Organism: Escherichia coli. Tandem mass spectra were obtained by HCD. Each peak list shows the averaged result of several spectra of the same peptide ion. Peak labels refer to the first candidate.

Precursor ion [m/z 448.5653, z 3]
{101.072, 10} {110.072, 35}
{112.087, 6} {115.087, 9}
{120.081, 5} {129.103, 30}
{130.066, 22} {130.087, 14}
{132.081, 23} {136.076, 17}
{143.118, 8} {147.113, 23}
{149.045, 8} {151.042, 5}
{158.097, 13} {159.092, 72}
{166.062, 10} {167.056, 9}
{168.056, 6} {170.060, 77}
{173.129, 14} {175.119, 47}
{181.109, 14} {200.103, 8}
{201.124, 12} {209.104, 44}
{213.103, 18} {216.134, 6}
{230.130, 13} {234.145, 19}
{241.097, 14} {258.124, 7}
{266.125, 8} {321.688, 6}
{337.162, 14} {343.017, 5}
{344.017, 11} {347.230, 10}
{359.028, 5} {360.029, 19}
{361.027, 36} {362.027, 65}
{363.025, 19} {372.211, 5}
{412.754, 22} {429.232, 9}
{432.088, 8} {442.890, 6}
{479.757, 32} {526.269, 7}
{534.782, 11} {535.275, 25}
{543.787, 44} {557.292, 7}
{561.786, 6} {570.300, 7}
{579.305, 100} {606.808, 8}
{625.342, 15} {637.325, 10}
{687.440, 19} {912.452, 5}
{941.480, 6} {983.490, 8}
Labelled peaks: imm(Q) (101.072) | imm(R-NH3) (112.087) | imm(W) (159.092) | y1 (175.119) | a2 (230.130) | b2 (258.124) | y5++ (321.688) | y6++ (372.211) | y7++ (429.232) | prec-NH3+++ (442.890) | y8++ (479.757) | y9-H2O++ (534.782) | y9-NH3++ (535.275) | y9++ (543.787) | y10-H2O++ (570.300) | y10++ (579.305) | y5-NH3 (625.342) | y8-NH3 (941.480)
Ranking:
1) WAQTNTPVRDR | near certain
Protein: tRNA pseudouridine synthase D (truD, Q57261); Residues: 178-188; Protein's organism: Escherichia coli; Residues whose order the peaks leave open: P7-D10